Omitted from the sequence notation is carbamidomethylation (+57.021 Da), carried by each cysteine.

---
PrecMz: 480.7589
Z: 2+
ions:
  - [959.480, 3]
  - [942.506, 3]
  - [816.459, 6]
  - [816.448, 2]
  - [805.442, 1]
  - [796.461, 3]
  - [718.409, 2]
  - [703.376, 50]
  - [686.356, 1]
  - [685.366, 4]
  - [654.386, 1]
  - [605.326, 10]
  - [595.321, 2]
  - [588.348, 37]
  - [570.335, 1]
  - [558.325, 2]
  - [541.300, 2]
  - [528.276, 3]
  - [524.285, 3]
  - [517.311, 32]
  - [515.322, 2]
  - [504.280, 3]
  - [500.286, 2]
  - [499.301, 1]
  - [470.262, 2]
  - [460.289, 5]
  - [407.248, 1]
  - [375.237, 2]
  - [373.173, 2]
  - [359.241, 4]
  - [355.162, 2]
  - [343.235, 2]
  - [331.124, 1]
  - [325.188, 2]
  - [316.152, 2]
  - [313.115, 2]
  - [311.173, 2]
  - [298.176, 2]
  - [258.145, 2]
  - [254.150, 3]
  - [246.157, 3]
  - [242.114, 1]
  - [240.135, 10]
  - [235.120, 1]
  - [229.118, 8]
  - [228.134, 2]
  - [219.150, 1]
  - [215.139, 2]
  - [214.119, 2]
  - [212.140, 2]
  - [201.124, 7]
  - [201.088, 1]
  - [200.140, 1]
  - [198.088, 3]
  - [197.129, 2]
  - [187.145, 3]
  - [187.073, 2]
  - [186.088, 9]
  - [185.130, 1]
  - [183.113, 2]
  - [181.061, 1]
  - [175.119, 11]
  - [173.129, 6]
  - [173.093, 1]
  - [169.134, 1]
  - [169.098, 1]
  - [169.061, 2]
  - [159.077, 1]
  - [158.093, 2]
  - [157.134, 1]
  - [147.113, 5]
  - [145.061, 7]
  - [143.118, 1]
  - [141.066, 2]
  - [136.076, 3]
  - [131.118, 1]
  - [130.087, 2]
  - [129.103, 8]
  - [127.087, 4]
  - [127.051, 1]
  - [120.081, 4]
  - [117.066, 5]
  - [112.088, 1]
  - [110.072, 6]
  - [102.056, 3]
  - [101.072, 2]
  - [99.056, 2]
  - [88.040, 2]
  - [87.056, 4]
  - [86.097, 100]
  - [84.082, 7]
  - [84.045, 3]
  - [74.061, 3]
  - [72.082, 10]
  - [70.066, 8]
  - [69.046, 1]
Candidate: GSLDAGTLAR
Conf.: 0.99
Mods: none | Bonds covered: 8 of 9 | Source protein: IucA/IucC family siderophore biosynthesis protein (HWQ14_13225, A0A7H8UF54) | Taxon: Enterobacter cloacae
Peaks accounted for:
mz,ion
74.061,imm T
86.097,imm L/I
88.040,imm D
112.088,imm R-NH3
117.066,a2
127.051,b2-H2O
141.066,GT-H2O internal
145.061,b2
157.134,LA-CO internal
158.093,y1-NH3
159.077,GT internal
173.129,SL-CO internal
175.119,y1
183.113,SL-H2O internal
185.130,LA internal
187.073,DA internal
187.145,TL-CO internal
197.129,TL-H2O internal
201.124,SL internal
215.139,TL internal
229.118,LD internal
240.135,b3-H2O
246.157,y2
258.145,b3
316.152,SLD internal
355.162,b4-H2O
359.241,y3
373.173,b4
460.289,y4
499.301,y5-H2O
500.286,y5-NH3
517.311,y5
570.335,y6-H2O
588.348,y6
685.366,y7-H2O
703.376,y7
816.459,y8

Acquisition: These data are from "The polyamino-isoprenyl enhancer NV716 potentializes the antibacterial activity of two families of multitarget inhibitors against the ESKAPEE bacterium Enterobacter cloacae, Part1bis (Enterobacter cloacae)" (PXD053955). The sample under study is from Enterobacter cloacae. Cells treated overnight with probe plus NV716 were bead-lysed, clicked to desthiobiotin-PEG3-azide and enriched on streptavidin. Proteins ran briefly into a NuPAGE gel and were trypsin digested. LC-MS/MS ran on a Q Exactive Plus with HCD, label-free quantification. Experimental condition: strain: ATCC 23355; material: cell lysate; extract: streptavidin enrichment of click-labelled proteins. Protein cleavage by trypsin. The instrument in this experiment was Q Exactive Plus. Fragment peaks have been charge-reduced to 1+ wherever their charge could be determined.